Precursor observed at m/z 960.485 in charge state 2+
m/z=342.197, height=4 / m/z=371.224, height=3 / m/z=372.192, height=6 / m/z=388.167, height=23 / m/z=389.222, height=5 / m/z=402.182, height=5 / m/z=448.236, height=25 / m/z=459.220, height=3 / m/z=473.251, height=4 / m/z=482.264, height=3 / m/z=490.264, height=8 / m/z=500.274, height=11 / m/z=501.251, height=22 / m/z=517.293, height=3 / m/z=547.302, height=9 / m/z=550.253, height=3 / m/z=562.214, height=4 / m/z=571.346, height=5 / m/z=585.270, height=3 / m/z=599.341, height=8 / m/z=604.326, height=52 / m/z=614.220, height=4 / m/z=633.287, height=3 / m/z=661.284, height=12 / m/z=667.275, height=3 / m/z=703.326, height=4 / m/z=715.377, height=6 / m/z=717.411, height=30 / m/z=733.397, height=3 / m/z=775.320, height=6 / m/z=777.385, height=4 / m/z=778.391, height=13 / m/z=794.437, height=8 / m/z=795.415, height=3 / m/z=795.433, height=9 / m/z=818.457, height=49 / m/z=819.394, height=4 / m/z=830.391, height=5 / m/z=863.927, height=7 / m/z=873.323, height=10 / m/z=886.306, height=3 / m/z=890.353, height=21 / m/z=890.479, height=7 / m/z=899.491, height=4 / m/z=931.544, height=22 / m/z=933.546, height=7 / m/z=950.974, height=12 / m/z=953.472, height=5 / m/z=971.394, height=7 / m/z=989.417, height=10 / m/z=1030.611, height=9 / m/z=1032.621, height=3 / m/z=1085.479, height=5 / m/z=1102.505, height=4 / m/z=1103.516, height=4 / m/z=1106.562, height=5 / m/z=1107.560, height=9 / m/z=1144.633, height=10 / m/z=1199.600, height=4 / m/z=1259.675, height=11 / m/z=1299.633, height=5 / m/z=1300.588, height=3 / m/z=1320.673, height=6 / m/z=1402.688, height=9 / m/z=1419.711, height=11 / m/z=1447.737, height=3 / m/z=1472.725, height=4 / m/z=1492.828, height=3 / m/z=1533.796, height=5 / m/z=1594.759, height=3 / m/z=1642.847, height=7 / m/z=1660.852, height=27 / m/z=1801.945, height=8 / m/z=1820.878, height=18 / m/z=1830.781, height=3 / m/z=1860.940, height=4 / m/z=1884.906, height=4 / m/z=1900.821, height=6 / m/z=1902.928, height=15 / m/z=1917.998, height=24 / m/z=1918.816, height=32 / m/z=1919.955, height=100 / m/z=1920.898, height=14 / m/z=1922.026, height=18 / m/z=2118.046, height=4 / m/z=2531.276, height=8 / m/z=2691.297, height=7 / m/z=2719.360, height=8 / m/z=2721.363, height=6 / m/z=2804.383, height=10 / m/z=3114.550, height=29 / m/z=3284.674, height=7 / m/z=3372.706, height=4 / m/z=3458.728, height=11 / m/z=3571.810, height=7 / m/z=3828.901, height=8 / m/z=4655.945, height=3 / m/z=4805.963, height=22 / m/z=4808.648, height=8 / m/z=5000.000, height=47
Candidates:
1. VC(cam)QLC(cam)NDVLTLGVMAAR - very strong, 99%
Chemical formula: C79H138N24O25S3
Bond coverage: 13 of 16
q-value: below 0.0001
Measured neutral mass: 1918.955 Da
Order not fixed by the main ion series: M14-R17
Labelled peaks: 388.167: b(3), 402.182: int(C(cam)QL), 448.236: y(4), 501.251: b(4), 547.302: y(5), 562.214: int(C(cam)QLC(cam)), 604.326: y(6), 633.287: a(5), 661.284: b(5), 717.411: y(7), 775.320: b(6), 818.457: y(8), 873.323: b(7)-NH3, 890.353: b(7), 931.544: y(9), 989.417: b(8), 1030.611: y(10), 1085.479: b(9)-NH3, 1102.505: b(9), 1103.516: b(9) 13C, 1259.675: y(12), 1402.688: y(13)-NH3, 1419.711: y(13), 1472.725: b(13), 1642.847: y(15)-H2O, 1660.852: y(15), 1820.878: y(16), 1919.955: p
Looks chimeric with: GTVLEVNVSELGMVTQGGK, charge 2, m/z 959.50; its peaks: 490.264: y(5), 500.274: b(5), 599.341: b(6), 890.479: y(9), 899.491: b(9), 1106.562: y(11)

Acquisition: The analysed material came from Adineta vaga. The sample: material: whole animal soluble protein extract. Cleaved with trypsin. The instrument used was timsTOF Pro.